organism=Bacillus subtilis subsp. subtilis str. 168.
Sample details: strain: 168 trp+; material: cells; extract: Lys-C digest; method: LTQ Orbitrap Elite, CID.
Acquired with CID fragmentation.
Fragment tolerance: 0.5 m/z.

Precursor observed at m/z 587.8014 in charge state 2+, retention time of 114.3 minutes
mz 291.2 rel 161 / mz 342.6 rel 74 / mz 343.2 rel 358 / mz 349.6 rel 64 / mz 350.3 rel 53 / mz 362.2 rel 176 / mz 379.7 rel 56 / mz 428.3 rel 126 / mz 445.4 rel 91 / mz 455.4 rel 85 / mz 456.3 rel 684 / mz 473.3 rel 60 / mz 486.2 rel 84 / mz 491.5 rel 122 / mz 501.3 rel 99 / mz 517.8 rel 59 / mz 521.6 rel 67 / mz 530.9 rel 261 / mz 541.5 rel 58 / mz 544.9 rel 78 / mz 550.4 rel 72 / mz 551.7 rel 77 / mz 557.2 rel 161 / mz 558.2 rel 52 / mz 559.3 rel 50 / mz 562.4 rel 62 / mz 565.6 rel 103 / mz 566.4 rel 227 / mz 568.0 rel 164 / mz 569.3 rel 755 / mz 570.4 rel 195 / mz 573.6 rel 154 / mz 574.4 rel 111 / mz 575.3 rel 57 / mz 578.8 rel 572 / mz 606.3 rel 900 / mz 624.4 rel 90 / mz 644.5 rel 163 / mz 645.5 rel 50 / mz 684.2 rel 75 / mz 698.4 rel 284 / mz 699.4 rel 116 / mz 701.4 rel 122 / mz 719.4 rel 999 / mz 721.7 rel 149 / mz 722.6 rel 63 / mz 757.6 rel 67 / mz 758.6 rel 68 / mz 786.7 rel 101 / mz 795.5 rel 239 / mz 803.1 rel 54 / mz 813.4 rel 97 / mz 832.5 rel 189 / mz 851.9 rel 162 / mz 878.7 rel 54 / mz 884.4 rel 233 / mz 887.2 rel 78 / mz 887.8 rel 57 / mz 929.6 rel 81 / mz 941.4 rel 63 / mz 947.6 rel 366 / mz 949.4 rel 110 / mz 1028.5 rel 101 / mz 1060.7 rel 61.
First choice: (+43.01)-AIDLIDEAGSK, 80%; (+43.01)-AIDLLDEAGSK, 10%
Ions assigned for the first candidate: 291.2 -> y_3 | 362.2 -> y_4 | 606.3 -> y_6 | 719.4 -> y_7 | 832.5 -> y_8 | 947.6 -> y_9 | 1060.7 -> y_10 | 530.9 -> y_10^2+ | 343.2 -> b_3 | 456.3 -> b_4 | 569.3 -> b_5 | 813.4 -> b_7 | 884.4 -> b_8 | 941.4 -> b_9 | 1028.5 -> b_10 | 473.3 -> y_5-H2O | 701.4 -> y_7-H2O | 795.5 -> b_7-H2O | 428.3 -> a_4 | 541.5 -> a_5 | 578.8 -> p-H2O^2+ | 570.4 -> b_5 isotope